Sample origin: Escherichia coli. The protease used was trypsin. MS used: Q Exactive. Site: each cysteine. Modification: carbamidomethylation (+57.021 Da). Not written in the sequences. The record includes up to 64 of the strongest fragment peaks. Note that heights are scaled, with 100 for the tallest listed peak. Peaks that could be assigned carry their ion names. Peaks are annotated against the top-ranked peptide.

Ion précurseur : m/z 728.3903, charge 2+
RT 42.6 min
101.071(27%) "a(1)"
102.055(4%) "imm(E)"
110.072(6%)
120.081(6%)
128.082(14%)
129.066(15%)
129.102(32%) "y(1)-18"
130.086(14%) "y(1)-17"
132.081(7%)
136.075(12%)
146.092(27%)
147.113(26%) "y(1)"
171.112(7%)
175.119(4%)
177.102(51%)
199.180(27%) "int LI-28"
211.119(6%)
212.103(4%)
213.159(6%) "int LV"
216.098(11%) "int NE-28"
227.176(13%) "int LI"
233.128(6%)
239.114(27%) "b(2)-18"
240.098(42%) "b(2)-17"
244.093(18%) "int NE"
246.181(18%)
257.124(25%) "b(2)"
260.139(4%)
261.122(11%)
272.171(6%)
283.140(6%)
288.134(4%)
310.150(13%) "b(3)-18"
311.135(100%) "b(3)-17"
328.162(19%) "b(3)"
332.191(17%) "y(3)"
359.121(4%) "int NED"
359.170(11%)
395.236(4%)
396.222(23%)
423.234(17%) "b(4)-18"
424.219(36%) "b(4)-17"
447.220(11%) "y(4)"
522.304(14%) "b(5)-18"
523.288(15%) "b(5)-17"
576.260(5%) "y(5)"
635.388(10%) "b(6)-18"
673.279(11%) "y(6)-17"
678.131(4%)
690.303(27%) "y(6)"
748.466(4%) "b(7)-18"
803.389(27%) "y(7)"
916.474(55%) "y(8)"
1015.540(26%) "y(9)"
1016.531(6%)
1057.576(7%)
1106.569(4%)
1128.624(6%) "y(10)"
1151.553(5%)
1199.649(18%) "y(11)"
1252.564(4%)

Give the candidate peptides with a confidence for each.
QQALVLINEDNAK, probability 99%

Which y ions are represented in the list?
y1, y3, y4, y5, y6, y7, y8, y9, y10 and y11.

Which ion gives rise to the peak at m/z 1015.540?
The identity of the m/z 1015.540 peak is y(9): the last 9 residues (VLINEDNAK), charge 1+.

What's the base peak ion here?
m/z 311.135 is b(3)-17: the first 3 residues (QQA), charge 1+ after loss of ammonia.